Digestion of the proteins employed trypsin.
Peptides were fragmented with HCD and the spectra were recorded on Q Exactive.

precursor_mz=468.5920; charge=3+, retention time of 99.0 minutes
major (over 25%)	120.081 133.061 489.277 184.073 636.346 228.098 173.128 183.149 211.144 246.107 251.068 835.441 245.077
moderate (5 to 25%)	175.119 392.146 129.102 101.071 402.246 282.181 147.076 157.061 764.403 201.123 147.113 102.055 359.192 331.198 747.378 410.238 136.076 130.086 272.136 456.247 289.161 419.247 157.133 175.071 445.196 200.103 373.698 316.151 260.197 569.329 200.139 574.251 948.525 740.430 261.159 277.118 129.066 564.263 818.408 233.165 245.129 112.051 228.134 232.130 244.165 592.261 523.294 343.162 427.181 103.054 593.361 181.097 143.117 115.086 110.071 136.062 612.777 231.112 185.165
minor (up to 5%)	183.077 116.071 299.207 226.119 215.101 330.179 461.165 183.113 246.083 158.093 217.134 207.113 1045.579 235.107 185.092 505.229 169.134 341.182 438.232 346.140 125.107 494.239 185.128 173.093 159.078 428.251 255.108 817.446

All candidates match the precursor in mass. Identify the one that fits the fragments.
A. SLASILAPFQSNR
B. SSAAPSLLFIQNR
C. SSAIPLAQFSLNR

C
Matched b and y fragment ions: 6 for A, 4 for B and 15 for C.

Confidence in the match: almost certain, 99%
Ion assignments: 120.081 immonium F | 489.277 y4 | 636.346 y5 | 228.098 b3-H2O | 173.128 int SL-CO | 183.149 int IP-CO | 211.144 int IP | 246.107 b3 | 835.441 y7 | 175.119 y1 | 101.071 immonium Q | 402.246 y3 | 282.181 int AIP | 147.076 a2 | 157.061 b2-H2O | 764.403 y6 | 201.123 int SL | 359.192 b4 | 331.198 a4 | 747.378 y6-NH3 | 410.238 int PLAQ | 272.136 y2-NH3 | 456.247 b5 | 289.161 y2 | 157.133 int AI-CO | 175.071 b2 | 200.103 int AQ | 373.698 y6-H2O^2+ | 569.329 b6 | 200.139 int LN-CO | 948.525 y8 | 818.408 y7-NH3 | 228.134 int LN | 523.294 y9^2+ | 183.113 int SL-H2O | 158.093 y1-NH3 | 207.113 int FS-CO | 1045.579 y9 | 235.107 int FS | 341.182 b4-H2O | 438.232 b5-H2O | 185.128 int AI | 159.078 int SA | 428.251 a5